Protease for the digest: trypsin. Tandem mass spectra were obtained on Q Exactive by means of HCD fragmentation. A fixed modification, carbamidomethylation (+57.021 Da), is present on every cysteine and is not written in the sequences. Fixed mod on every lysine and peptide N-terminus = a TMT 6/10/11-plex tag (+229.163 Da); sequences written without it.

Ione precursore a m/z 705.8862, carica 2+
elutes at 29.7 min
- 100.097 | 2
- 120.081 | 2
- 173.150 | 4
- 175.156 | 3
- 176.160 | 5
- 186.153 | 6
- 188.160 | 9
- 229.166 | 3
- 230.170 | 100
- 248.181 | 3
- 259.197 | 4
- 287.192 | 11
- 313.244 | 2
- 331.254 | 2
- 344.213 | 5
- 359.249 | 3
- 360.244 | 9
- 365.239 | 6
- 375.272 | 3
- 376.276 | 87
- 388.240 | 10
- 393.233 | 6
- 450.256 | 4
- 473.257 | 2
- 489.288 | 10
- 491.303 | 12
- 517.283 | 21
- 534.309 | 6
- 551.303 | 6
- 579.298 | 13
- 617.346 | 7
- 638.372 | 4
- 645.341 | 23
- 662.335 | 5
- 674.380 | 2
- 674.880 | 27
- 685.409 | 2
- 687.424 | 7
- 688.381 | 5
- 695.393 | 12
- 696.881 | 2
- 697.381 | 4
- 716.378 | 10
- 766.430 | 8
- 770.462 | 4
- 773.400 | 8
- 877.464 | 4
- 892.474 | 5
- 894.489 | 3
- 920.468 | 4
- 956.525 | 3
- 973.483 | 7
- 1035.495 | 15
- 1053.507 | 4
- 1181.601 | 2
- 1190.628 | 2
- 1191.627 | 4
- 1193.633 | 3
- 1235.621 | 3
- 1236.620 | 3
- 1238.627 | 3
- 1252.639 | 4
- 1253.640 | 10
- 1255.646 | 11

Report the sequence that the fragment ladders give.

Taking the precursor at m/z 705.8862 with its charge of 2+, we get a neutral mass of 1409.758 Da.

y ladder, starting at 19.018 for water plus a proton, read from the C-terminus:
y1 376.276: +357.258 = K(+229.16)
y2 491.303: +115.027 = D
y3 638.372: +147.069 = F
y4 695.393: +57.021 = G
y5 766.430: +71.037 = A
y6 894.489: +128.059 = Q
Last y -> MH+ (whole peptide): 516.28 = tentatively T + W, after taking off the terminal +229.16, order unknown

b fragments, read from the N-terminus, starting with one proton (1.007):
b1 287.192: +286.185 = G with the terminal +229.16
b2 388.240: +101.048 = T
b3 517.283: +129.043 = E
b4 645.341: +128.058 = Q
b5 716.378: +71.037 = A
b6 773.400: +57.022 = G
b7 920.468: +147.068 = F
b8 1035.495: +115.027 = D
What remains between the final b ion and the whole peptide (MH+, less water)? 357.26 = K(+229.16)

The matched peptide is GTEQAGFDK, calculated mass 1409.756 Da.

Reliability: firm, 99%
Peak annotations:
230.170 tag ion
376.276 y(1)+
645.341 b(4)+
517.283 b(3)+
1035.495 b(8)+
695.393 y(4)+
491.303 y(2)+
287.192 b(1)+
716.378 b(5)+
489.288 a(3)+
388.240 b(2)+
360.244 a(2)+
766.430 y(5)+
773.400 b(6)+
617.346 a(4)+
688.381 a(5)+
892.474 a(7)+
877.464 y(6)-NH3+
920.468 b(7)+
638.372 y(3)+
259.197 a(1)+
894.489 y(6)+
359.249 y(1)-NH3+
120.081 Imm-F
696.881 precursor-H2O++